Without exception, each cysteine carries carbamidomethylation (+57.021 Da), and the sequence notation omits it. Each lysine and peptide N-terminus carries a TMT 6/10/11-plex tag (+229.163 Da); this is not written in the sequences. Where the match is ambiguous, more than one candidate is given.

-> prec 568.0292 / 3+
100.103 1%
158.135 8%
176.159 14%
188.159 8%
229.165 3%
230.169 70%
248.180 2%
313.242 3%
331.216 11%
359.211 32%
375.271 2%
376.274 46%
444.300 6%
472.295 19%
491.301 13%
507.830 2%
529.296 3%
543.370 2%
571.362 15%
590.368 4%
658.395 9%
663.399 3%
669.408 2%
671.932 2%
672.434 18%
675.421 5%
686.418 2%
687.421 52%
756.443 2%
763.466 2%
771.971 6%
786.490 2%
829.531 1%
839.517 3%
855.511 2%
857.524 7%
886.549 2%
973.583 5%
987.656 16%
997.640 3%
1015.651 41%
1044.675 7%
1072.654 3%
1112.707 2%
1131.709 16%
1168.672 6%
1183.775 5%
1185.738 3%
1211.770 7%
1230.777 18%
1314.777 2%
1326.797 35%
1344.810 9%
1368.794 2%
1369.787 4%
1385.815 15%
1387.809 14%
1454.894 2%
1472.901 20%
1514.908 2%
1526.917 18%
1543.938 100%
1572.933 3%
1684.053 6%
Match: EIVSKPVDK 0.99
PTMs: only the fixed ones; Elemental formula: C69[13C]12H139N14[15N]3O21; Precursor error: +0.7 ppm; Explained intensity: 60%; Cleavages seen: 8 of 8; From protein: Collagen alpha-3(VI) chain (NEMVEDRAFT_v1g213152, A7SJB7); Location: 780-788; Neutral mass: 1701.066 Da; Order taken from the database: none
Fragment assignments:
100.103 1% "?"
158.135 8% "?"
176.159 14% "?"
188.159 8% "?"
229.165 3% "?"
230.169 70% "cleaved tag"
248.180 2% "?"
313.242 3% "?"
331.216 11% "a1"
359.211 32% "b1"
375.271 2% "?"
376.274 46% "y1"
444.300 6% "a2"
472.295 19% "b2"
491.301 13% "y2"
507.830 2% "?"
529.296 3% "?"
543.370 2% "a3"
571.362 15% "b3"
590.368 4% "y3"
658.395 9% "b4"
663.399 3% "?"
669.408 2% "y4-H2O"
671.932 2% "?"
672.434 18% "y8^2"
675.421 5% "?"
686.418 2% "?"
687.421 52% "y4"
756.443 2% "?"
763.466 2% "?"
771.971 6% "?"
786.490 2% "?"
829.531 1% "?"
839.517 3% "?"
855.511 2% "?"
857.524 7% "?"
886.549 2% "?"
973.583 5% "?"
987.656 16% "a5"
997.640 3% "b5-H2O"
1015.651 41% "b5"
1044.675 7% "y5"
1072.654 3% "?"
1112.707 2% "b6"
1131.709 16% "y6"
1168.672 6% "?"
1183.775 5% "a7"
1185.738 3% "?"
1211.770 7% "b7"
1230.777 18% "y7"
1314.777 2% "?"
1326.797 35% "b8"
1344.810 9% "?"
1368.794 2% "?"
1369.787 4% "?"
1385.815 15% "?"
1387.809 14% "?"
1454.894 2% "?"
1472.901 20% "?"
1514.908 2% "?"
1526.917 18% "?"
1543.938 100% "?"
1572.933 3% "?"
1684.053 6% "?"

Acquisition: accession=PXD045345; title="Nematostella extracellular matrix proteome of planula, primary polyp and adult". Sample: Nematostella vectensis. Conditions of this sample: material: decellularized mesoglea (extracellular matrix). Protease: trypsin. The mass spectrometer was Q Exactive.